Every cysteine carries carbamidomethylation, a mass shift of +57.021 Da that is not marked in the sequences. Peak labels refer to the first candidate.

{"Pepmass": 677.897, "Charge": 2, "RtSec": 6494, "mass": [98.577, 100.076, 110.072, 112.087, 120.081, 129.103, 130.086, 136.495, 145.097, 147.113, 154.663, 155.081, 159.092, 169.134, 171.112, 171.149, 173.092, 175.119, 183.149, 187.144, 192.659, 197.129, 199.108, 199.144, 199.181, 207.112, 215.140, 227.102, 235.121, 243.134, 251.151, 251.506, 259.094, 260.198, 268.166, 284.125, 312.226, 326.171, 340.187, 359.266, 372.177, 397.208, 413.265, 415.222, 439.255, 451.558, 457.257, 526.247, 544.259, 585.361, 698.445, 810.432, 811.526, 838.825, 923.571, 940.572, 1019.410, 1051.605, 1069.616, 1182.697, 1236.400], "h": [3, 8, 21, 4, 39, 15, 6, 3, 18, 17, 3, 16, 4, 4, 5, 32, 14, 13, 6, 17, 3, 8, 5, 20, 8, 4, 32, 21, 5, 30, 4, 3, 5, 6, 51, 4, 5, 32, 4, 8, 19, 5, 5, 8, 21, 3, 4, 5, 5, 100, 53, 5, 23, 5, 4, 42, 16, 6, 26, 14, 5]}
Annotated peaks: y5 585.361; y6 698.445; b3-H2O 268.166; y8 940.572; internal TL 215.140; internal PEV 326.171; internal LQ(+0.98) 243.134; y9 1069.616; y7 811.526; internal LPEV 439.255; internal PE 227.102; internal LQ(+0.98)E 372.177; a2 145.097; internal TL-CO 187.144; y1 147.113; b2-H2O 155.081; y1-H2O 129.103; b2 173.092; y10 1182.697; internal TL-H2O 197.129; y3 359.266; b4 415.222; y1-NH3 130.086; y2 260.198; y9-H2O 1051.605; internal PE-CO 199.108; b5-H2O 526.247; internal Q(+0.98)E 259.094; b4-H2O 397.208; b5 544.259; internal LPE 340.187
Likeliest peptide: ATLQ(+0.98)EILPEVLK, 0.99
Explained intensity: 72%
Stretches of unproven order: A1-T2, P8-E9

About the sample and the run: Sample from Homo sapiens. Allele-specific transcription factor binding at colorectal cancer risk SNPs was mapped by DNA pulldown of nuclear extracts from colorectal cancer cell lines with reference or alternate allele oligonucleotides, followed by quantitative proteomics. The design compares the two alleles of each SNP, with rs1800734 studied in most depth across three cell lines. Proteins were subjected to digestion with trypsin. The experiment used HCD for fragmentation.